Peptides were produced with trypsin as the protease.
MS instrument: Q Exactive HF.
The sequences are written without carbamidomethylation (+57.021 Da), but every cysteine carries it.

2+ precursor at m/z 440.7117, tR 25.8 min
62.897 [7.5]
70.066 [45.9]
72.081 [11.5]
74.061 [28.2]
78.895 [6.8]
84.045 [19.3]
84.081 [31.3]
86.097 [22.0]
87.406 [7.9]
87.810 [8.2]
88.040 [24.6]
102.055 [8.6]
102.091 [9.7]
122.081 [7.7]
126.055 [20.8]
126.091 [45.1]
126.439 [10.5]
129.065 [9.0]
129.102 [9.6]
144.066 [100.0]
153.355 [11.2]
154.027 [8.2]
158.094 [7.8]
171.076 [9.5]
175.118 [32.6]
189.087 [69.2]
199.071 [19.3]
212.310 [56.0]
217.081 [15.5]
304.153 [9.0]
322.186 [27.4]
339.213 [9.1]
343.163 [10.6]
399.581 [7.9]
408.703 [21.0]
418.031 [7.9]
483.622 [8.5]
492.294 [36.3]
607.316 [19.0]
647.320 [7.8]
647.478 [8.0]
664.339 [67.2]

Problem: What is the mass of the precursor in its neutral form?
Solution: 879.409 Da; that is (m/z − 1.00728) times 2.

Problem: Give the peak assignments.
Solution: a2 = 189.087 | y5 = 664.339 | immonium K(ac)-NH3 = 126.091 | y3 = 492.294 | y1 = 175.118 | immonium T = 74.061 | y2 = 322.186 | a1 = 88.040 | b2-H2O = 199.071 | y4 = 607.316 | b2 = 217.081 | internal-GDK(ac) = 343.163 | y1-NH3 = 158.094

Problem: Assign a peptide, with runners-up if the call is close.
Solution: DTGDK(ac)FR
Conf.: 99%
Other candidates: none found

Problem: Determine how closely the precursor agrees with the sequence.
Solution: From the calculated m/z, 440.7116, an error of +0.2 ppm follows.

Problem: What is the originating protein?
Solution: Spectrin beta chain, non-erythrocytic 1 (SPTBN1, Q01082), residues 1909 to 1915.

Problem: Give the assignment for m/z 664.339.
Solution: What appears at m/z 664.339 is y5, namely the last 5 residues (GDKFR), charge 1+.

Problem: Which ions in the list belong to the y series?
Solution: y1, y2, y3, y4 and y5.